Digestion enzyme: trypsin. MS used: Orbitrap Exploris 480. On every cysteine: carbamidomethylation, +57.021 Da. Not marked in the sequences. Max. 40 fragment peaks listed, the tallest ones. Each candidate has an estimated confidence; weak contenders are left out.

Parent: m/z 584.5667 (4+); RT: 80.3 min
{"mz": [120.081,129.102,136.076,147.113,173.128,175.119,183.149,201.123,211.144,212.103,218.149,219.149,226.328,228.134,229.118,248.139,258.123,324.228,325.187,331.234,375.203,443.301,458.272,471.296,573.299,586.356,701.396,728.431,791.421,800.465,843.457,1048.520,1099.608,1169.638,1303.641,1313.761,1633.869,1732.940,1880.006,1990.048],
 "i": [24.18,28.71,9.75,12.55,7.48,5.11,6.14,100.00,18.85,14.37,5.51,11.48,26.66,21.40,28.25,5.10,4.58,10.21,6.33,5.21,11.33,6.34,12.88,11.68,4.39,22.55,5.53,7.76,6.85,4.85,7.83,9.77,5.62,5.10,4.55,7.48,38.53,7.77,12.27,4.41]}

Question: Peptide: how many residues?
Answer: 21 amino acid residues.

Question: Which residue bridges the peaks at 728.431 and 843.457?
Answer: Spacing 115.026 -> aspartate (D), residue mass 115.027.

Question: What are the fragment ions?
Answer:
147.113  y1
218.149  y2
331.234  y3
586.356  y6
728.431  y8
843.457  y9
1633.869  y15
1732.940  y16
1880.006  y17
229.118  b2
129.102  y1-18
471.296  y5-18
1990.048  y18-18
201.123  a2
228.134  int. VQ
375.203  int. VQF
791.421  int. PFRDFK
120.081  imm F

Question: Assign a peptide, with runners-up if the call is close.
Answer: DIVQFVPFRDFKDAAPSALAK - 99%

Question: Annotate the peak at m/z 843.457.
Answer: At m/z 843.457: y9, corresponding to the last 9 residues (DAAPSALAK), charge 1+.